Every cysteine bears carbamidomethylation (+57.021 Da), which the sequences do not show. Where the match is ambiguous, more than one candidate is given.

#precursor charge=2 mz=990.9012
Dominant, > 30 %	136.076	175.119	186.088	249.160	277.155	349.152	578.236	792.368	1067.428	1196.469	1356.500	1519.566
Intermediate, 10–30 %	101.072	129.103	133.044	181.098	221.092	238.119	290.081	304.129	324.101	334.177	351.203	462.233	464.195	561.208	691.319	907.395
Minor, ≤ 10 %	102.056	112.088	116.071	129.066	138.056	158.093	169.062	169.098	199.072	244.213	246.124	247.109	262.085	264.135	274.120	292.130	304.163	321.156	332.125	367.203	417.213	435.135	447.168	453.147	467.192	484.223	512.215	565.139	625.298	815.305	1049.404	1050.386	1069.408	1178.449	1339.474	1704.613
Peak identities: 175.119: y1 | 304.163: y2 | 464.195: y3 | 578.236: y4 | 691.319: y5 | 792.368: y6 | 907.395: y7 | 1067.428: y8 | 1196.469: y9 | 1356.500: y10 | 1519.566: y11 | 277.155: b2 | 334.177: b3 | 462.233: b4 | 625.298: b5 | 158.093: y1-17 | 447.168: y3-17 | 561.208: y4-17 | 1178.449: y9-18 | 1339.474: y10-17 | 815.305: y12-18(2+) | 249.160: a2 | 186.088: internal-GQ | 221.092: internal-YG | 262.085: internal-CE-28 | 264.135: internal-QY-28 | 290.081: internal-CE | 292.130: internal-QY | 324.101: internal-YC | 349.152: internal-YGQ | 435.135: internal-YCE-18 | 453.147: internal-YCE | 512.215: internal-YGQY | 565.139: internal-CECD | 101.072: imm Q | 102.056: imm E | 112.088: imm R-17 | 133.044: imm C(cam) | 136.076: imm Y
First choice: IYGQYCECDTINCER
Estimated probability: 99%
Molecular formula: C80H121N23O30S3
Mass error: +3.4 ppm
Backbone bonds with an ion: 13 of 14
Protein: Integrin beta-2 (ITGB2, P05107)
Residues: 529-543
Protein's organism: Homo sapiens
Order not shown by the fragments: I1-Y2

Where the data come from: The sample was taken from Homo sapiens. Sample conditions: material: primary macrophages; treatment: uninfected; time: 6 h; extract: phosphopeptide enrichment (iron affinity); method: Q Exactive positive DDA top10 HCD, 110 min gradient. Tandem mass spectra were obtained by HCD.